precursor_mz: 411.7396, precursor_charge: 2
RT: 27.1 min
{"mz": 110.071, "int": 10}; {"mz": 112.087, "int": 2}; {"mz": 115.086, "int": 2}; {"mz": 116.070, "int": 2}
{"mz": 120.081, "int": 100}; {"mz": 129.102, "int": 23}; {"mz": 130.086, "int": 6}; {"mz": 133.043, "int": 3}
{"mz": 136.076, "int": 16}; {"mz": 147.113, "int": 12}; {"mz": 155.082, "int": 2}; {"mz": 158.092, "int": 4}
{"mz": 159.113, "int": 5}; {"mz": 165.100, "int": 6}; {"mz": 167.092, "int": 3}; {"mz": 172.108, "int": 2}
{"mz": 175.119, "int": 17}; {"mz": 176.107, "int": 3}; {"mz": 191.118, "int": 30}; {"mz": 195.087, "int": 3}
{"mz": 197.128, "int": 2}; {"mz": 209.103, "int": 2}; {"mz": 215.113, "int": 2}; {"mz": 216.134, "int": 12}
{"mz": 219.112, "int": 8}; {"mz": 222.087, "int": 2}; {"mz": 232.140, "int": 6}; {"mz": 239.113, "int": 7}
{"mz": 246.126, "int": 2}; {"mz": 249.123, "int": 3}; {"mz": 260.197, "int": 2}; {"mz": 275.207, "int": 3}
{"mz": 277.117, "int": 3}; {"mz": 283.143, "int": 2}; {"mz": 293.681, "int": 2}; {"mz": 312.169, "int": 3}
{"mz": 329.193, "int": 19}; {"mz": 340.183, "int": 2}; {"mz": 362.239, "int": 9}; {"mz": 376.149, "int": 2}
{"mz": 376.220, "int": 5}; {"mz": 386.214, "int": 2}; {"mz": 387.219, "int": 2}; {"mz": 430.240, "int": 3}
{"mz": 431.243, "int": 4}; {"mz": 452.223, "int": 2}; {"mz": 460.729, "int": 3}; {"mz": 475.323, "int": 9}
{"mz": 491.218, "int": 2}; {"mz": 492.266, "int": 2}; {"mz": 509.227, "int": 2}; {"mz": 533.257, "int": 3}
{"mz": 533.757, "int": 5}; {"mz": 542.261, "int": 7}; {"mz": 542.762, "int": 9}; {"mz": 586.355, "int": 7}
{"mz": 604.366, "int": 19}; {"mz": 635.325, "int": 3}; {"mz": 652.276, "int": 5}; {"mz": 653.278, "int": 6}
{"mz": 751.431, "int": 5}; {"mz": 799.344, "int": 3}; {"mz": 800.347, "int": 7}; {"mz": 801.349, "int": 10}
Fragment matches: 120.08 (Imm-F), 129.10 (y1-18), 130.09 (y1-17), 147.11 (y1), 191.12 (a2), 216.13 (int. SK), 219.11 (b2), 249.12 (int. FE-28), 275.21 (y2), 277.12 (int. FE), 293.68 (y5-18^2), 362.24 (y3), 376.22 (y6^2), 475.32 (y4), 586.36 (y5-18), 604.37 (y5), 751.43 (y6)
Top hit: AFEISKK [0.99]
PTMs: none | Elemental formula: C38H63N9O11 | Measured neutral mass: 821.465 Da | Residues the ladder does not order: none

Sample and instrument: This sample is of Bos taurus origin. Limited proteolysis coupled to mass spectrometry (LiP-MS) was used to map structural changes in the rod cyclic nucleotide-gated channel when it binds calmodulin, directly in native bovine rod outer segment membranes. Membrane suspensions were incubated with increasing amounts of calmodulin (0-3 ug) and briefly digested with proteinase K (LiP), or mock-treated with water as trypsin-only controls, in quadruplicates. Digested with trypsin. Setup: Orbitrap Exploris 480, HCD.